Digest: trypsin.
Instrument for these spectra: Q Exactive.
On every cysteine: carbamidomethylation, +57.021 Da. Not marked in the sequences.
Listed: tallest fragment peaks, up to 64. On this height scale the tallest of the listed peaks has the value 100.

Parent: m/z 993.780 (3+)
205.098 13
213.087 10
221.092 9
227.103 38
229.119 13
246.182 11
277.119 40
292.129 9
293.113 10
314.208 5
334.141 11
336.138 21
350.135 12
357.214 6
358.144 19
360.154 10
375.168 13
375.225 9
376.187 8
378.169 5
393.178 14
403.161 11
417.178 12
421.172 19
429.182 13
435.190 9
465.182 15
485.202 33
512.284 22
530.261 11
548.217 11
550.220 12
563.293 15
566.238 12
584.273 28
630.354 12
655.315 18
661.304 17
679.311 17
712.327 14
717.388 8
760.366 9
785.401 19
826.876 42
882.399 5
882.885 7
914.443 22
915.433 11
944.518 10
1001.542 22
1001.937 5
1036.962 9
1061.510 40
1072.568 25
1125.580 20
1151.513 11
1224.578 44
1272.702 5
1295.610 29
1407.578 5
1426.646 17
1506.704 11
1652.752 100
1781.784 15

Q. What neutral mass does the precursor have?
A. In daltons, 2978.318, from (m/z − 1.00728) × 3.

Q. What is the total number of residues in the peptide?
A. 25 residues in total.

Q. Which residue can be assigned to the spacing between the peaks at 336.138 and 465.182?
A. The distance between the peaks is 129.044, which fits the residue mass of glutamate (E), 129.043.

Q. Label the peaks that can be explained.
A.
205.10 → int(GF)
221.09 → int(GY)
227.10 → int(EP)
229.12 → int(VE)
246.18 → y(2)
277.12 → int(FE)
292.13 → int(AGY)
293.11 → int(YE)
314.21 → int(TLV)
334.14 → int(GFE)
336.14 → b(3)
350.14 → int(GYE)
357.21 → y(3)-H2O
358.14 → int(PEM)
360.15 → int(FET-H2O)
375.23 → y(3)
378.17 → int(FET)
421.17 → int(EAGY)
429.18 → int(PEMA)
435.19 → int(GFET)
465.18 → b(4)
512.28 → y(4)
548.22 → b(5)-H2O
661.30 → b(6)-H2O
679.31 → b(6)
760.37 → b(7)-H2O
785.40 → y(6)
826.88 → y(13) 2+
882.40 → y(14)-H2O 2+
882.89 → y(14)-NH3 2+
914.44 → y(7)
1036.96 → y(17) 2+
1061.51 → y(8)
1224.58 → y(9)
1295.61 → y(10)
1426.65 → y(11)
1652.75 → y(13)
1781.78 → y(14)

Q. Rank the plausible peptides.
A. MGFETLVEAGYEPEMAYFECLHEVK
Probability: 99%

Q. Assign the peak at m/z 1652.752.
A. You are looking at y(13) at m/z 1652.752, which corresponds to the last 13 residues (PEMAYFECLHEVK), charge 1+.